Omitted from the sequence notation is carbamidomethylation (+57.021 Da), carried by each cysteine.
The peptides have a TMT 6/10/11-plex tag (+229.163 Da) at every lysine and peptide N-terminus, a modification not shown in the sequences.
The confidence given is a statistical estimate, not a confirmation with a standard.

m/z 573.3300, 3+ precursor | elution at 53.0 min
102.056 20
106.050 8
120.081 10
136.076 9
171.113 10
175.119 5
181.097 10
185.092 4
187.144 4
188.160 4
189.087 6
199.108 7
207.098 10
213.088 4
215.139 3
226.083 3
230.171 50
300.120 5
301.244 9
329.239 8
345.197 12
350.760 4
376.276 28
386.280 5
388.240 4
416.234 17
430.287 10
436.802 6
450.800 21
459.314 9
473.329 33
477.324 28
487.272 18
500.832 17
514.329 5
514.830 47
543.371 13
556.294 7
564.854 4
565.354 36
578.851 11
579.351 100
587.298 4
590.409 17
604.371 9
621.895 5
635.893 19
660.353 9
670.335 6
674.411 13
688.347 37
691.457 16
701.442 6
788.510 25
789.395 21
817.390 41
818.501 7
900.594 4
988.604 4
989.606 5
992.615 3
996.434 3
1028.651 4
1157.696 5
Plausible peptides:
#1 DAASNEIPTLTK, 99%
Mods: only the fixed ones
Elemental formula: C69[13C]8H130N16[15N]2O25
Cleavages seen: 10 of 11
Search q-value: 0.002
Protein: Reticulon-4 (Rtn4, Q99P72)
Precursor neutral mass: 1716.968 Da
Order not shown by the fragments: S4-N5
Fragment annotation: tag ion at 230.17 | b6 at 817.39 | b5 at 688.35 | y2 at 477.32 | y1 at 376.28 | y5 at 788.51 | a6 at 789.40 | imm. E at 102.06 | b3 at 487.27 | b2 at 416.23 | y3 at 590.41 | y4 at 691.46 | b1 at 345.20 | a5 at 660.35 | y2-H2O at 459.31 | b4-H2O at 556.29 | b5-H2O at 670.34 | a2 at 388.24

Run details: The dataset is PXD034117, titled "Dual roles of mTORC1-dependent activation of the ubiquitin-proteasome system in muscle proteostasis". The sample analysed here came from Mus musculus. Proteomics of mouse muscle with chronic mTORC1 stimulation through muscle-specific Tsc1 deletion, with or without PKB/Akt stimulation, compared with controls. The study tests how mTORC1 drives ubiquitin-proteasome system stimulation and muscle atrophy. Experimental condition: material: skeletal muscle. Digestion: trypsin. Instrument | Q Exactive HF.